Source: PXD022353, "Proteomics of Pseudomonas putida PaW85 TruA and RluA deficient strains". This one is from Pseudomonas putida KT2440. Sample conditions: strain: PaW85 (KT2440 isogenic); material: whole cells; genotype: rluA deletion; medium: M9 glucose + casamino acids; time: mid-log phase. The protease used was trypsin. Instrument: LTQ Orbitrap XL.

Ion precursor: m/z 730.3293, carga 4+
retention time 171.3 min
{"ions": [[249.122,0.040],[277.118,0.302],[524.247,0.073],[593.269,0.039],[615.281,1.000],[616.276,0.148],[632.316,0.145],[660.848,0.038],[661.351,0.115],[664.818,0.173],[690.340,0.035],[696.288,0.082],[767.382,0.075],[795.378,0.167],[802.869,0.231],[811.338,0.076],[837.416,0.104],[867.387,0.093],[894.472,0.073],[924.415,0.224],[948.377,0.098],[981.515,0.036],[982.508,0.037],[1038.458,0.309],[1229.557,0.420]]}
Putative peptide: ARPYSGYENFEFEVPLAHN(deam)GDAYDR
Reliability: 95%
Modifications: deamidation on N19; Theoretical neutral mass: 2917.2944 Da; Share of listed intensity explained: 84%; Cleavages seen: 11 of 24; From protein: NADH-quinone oxidoreductase subunit C/D (nuoC, Q88FH5); Residues: 435-459; Precursor neutral mass: 2917.288 Da; Order not shown by the fragments: A1-G6, F12-E13, P15-A17, H18-N19, G20-D21, A22-R25
Peak labels: 249.122 [internal FE-CO], 277.118 [internal FE], 524.247 [y4], 593.269 [b10++], 615.281 [y11++], 632.316 [b6], 664.818 [y12++], 696.288 [y6], 767.382 [a7], 795.378 [b7], 802.869 [y14++], 867.387 [y15++], 924.415 [b8], 948.377 [y8], 1038.458 [b9], 1229.557 [y11]